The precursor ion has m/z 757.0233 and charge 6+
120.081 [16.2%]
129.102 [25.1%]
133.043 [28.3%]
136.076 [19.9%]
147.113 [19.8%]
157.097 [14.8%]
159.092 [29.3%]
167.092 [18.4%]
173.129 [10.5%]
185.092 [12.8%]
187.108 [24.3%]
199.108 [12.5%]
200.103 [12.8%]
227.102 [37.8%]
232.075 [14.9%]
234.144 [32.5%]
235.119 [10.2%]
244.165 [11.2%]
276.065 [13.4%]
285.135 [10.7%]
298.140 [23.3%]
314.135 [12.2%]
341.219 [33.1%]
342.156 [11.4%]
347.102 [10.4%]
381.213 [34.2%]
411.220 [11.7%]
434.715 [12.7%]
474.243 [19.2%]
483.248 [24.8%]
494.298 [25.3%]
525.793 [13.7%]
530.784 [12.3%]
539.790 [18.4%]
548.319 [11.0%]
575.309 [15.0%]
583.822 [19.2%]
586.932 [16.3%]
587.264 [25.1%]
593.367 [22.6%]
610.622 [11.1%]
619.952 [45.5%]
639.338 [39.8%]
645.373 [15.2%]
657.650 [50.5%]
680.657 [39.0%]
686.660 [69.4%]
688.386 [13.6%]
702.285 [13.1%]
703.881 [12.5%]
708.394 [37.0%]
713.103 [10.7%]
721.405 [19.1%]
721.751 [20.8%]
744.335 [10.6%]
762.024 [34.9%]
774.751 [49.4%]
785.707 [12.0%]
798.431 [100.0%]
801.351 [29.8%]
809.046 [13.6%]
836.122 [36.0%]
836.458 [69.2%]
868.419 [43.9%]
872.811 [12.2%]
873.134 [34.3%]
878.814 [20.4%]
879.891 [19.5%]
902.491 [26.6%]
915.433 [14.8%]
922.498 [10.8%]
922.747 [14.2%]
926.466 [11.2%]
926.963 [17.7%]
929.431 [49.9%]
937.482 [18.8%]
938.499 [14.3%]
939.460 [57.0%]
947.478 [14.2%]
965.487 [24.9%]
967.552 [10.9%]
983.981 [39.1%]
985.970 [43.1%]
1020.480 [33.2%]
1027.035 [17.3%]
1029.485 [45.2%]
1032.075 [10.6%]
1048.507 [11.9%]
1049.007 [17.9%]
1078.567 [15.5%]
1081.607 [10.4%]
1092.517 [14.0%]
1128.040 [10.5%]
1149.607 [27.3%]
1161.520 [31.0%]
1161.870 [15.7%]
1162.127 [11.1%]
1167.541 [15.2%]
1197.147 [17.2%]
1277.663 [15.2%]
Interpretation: H[+57.0215]FSSDAVPHPRFYC[+57.0215]VLSPEASEDDLNRLDSVAC[+57.0215]DVLFSK
Confidence: 0.35
Close rivals: [+57.0215]-HFSSDAVPHPRFYC[+57.0215]VLSPEASEDDLNRLDSVAC[+57.0215]DVLFSK 0.25; HFSSD[+57.0215]AVPHPRFYC[+57.0215]VLSPEASEDDLNRLDSVAC[+57.0215]DVLFSK 0.05
Observed mass: 4536.096 Da
Marked peaks, assuming the first:
m/z 686.660: b17+++
m/z 939.460: y8
m/z 657.650: b16+++
m/z 929.431: b15++
m/z 619.952: b15+++
m/z 1029.485: b17++
m/z 868.419: y7
m/z 985.970: b16++
m/z 983.981: y17++
m/z 708.394: y6
m/z 762.024: b19+++
m/z 381.213: y3
m/z 1020.480: b17-H2O++
m/z 234.144: y2
m/z 801.351: b7
m/z 133.043: immonium C(cam)
m/z 494.298: y4
m/z 129.102: y1-H2O
m/z 587.264: b14+++ 13C
m/z 298.140: PEA internal
m/z 593.367: y5
m/z 136.076: immonium Y
m/z 147.113: y1
m/z 879.891: b14++
m/z 167.092: a1
m/z 1049.007: y18++ 13C
m/z 926.963: y16++ 13C
m/z 586.932: b14+++
m/z 120.081: immonium F
m/z 702.285: b6
m/z 434.715: y7++
m/z 314.135: SPE internal
m/z 785.707: b20+++
m/z 1048.507: y18++
m/z 342.156: b2
m/z 926.466: y16++
m/z 347.102: AC[+57.0215]D internal

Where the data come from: For digestion, trypsin was used. For these measurements the instrument was Orbitrap Exploris 480 and fragmentation was done by HCD.